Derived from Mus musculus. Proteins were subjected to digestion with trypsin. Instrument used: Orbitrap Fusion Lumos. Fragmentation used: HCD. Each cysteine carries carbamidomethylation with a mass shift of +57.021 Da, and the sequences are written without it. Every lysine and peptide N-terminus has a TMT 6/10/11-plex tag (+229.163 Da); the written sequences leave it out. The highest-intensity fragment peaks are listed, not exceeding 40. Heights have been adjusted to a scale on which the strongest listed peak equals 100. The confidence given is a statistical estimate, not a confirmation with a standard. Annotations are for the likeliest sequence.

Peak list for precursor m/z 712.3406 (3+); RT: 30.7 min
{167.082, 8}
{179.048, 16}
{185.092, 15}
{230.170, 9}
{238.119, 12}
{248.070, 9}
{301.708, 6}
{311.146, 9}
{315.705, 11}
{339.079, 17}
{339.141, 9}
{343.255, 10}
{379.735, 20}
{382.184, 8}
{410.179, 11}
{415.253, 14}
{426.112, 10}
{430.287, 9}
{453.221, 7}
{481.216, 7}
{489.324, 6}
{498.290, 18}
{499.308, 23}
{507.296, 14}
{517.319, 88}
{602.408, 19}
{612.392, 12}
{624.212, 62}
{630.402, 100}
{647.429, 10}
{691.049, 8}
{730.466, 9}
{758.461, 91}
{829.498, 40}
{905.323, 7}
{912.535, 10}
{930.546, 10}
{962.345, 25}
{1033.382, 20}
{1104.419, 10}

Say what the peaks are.
179.048  y1
230.170  whole tag
248.070  int. SC
339.079  y2
339.141  int. GSGH
343.255  b1
426.112  y3
430.287  b2
489.324  a3
499.308  b3-H2O
517.319  b3
602.408  a4
612.392  b4-H2O
624.212  y5
630.402  b4
730.466  a5
758.461  b5
829.498  b6
905.323  y8
912.535  b7-H2O
930.546  b7
962.345  y9
1033.382  y10
1104.419  y11

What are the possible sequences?
ISSIQATTAAGSGHPTSCC 0.99

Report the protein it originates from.
Transketolase (Tkt, P40142), residues 24 to 42.

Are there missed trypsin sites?
No missed cleavages.